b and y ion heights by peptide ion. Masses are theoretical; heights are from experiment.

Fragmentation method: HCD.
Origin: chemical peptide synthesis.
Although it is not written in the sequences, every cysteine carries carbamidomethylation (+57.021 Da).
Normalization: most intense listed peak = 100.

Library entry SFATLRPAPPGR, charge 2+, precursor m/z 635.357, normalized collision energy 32
175.119	100	y1
235.108	27	b2
306.145	13	b3
407.193	8	b4
426.246	17	y4
471.264	8	b9++
594.336	67	y6
676.378	15	b6
773.430	9	b7
844.468	20	b8
1095.595	31	b11

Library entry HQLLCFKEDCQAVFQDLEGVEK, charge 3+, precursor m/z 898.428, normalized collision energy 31
147.113	24	y1
266.125	100	b2
276.155	27	y2
375.224	10	y3
379.209	34	b3
432.245	60	y4
492.293	41	b4
528.768	9	b8++
561.288	26	y5
586.282	19	b9++
652.324	28	b5
666.297	3	b10++
674.372	34	y6
730.326	11	b11++
765.845	26	b12++
789.399	38	y7
799.392	40	b6
815.379	23	b13++
888.913	10	b14++
917.457	29	y8
927.487	6	b7
947.946	6	y16++
952.943	4	b15++
1010.456	12	b16++
1021.480	6	y17++
1056.530	4	b8
1064.526	89	y9
1101.496	7	y18++
1131.520	3	b18++
1158.038	8	y19++
1163.594	39	y10
1171.556	10	b9
1214.580	17	y20++
1234.631	29	y11
1278.609	6	y21++
1362.690	6	y12
1522.721	6	y13
1629.751	3	b13
1637.748	5	y14
1766.790	4	y15

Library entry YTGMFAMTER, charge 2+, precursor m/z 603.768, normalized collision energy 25
175.119	7	y1
265.118	28	b2
322.140	15	b3
377.681	2	y6++
405.209	7	y3
453.180	6	b4
522.236	5	y9++
536.250	17	y4
600.249	2	b5
607.287	32	y5
754.355	54	y6
885.396	12	y7
942.417	100	y8
1043.465	22	y9

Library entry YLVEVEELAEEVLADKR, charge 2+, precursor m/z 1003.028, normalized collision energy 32
175.119	21	y1
277.155	88	b2
303.214	100	y2
376.223	25	b3
418.241	11	y3
489.278	16	y4
505.266	44	b4
602.362	18	y5
604.334	9	b5
636.843	3	y11++
701.430	16	y6
733.377	8	b6
750.899	8	y13++
815.420	8	y14++
830.473	29	y7
862.419	11	b7
864.954	13	y15++
921.496	4	y16++
959.516	49	y8
975.503	5	b8
1030.553	92	y9
1046.540	6	b9
1143.637	54	y10
1272.679	46	y11
1304.626	4	b11
1401.722	77	y12
1500.790	42	y13
1629.833	33	y14
1728.901	14	y15

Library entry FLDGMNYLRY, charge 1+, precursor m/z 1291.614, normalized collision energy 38
261.160	11	b2
338.182	10	y2
376.187	9	b3
433.208	7	b4
451.266	10	y3
614.330	8	y4
916.435	100	y7

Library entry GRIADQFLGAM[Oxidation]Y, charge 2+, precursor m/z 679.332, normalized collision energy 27
182.081	38	y1
214.130	5	b2
327.214	3	b3
329.117	100	y2
394.706	6	b7++
398.251	10	b4
400.154	13	y3
451.248	8	b8++
457.175	21	y4
479.759	26	b9++
513.278	35	b5
515.277	25	b10++
570.259	17	y5
641.337	28	b6
717.328	5	y6
788.405	50	b7
901.489	100	b8
958.510	51	b9
1029.548	97	b10

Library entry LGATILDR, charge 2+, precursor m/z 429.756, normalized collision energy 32
171.113	49	b2
175.119	36	y1
242.150	8	b3
290.146	6	y2
343.198	6	b4
403.230	29	y3
516.314	32	y4
617.362	42	y5
688.399	38	y6
745.420	100	y7